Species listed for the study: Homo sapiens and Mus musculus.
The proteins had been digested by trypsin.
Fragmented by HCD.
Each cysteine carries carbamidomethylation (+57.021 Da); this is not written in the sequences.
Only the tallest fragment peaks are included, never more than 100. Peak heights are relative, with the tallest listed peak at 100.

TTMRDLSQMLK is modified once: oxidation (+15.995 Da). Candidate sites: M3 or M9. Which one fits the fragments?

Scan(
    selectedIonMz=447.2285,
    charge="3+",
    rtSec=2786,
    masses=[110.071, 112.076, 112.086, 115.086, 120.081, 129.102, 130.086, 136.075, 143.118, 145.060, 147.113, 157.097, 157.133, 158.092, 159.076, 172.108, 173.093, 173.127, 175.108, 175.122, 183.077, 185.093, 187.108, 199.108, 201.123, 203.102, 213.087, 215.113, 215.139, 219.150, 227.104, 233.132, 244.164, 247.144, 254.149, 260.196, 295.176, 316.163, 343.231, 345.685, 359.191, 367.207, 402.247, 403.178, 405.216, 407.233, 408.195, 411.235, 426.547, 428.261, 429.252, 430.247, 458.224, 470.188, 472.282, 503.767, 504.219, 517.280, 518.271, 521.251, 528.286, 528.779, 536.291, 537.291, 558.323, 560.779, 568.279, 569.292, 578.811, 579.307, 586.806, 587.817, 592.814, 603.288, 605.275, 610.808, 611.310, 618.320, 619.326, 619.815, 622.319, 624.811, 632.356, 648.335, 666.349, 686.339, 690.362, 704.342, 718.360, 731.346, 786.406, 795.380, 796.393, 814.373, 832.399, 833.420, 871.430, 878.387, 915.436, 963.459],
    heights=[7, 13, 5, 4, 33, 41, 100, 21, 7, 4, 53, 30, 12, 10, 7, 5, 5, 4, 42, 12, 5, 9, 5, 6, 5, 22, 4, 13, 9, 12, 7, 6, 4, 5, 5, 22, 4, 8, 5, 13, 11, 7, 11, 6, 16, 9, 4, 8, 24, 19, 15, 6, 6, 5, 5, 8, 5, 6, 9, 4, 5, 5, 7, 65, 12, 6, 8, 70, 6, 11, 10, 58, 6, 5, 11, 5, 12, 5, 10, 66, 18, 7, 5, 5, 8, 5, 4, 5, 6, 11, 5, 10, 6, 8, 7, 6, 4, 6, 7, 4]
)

With the modification at M9, the peptide reads TTMRDLSQM[+15.9949]LK. The ions y3 at 407.233, b5 at 605.275 and y5 at 622.319 fit M9 and not M3.

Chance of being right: 0.99
Peaks accounted for: {"112.09": "immonium R-NH3", "129.10": "y1-H2O", "130.09": "y1-NH3", "147.11": "y1", "175.11": "a2", "185.09": "b2-H2O", "203.10": "b2", "260.20": "y2", "343.23": "y3-CH4SO", "403.18": "internal MRD", "407.23": "y3", "458.22": "b8-H2O^2", "503.77": "y8^2", "504.22": "internal TMRD", "517.28": "y4-H2O", "518.27": "y4-NH3", "537.29": "y9-CH4SO^2", "558.32": "y5-CH4SO", "560.78": "y9-NH3^2", "569.29": "y9^2", "587.82": "y10-CH4SO^2", "605.28": "b5", "610.81": "y10-H2O^2", "611.31": "y10-NH3^2", "619.82": "y10^2", "622.32": "y5", "690.36": "a6", "718.36": "b6", "915.44": "b8-H2O"}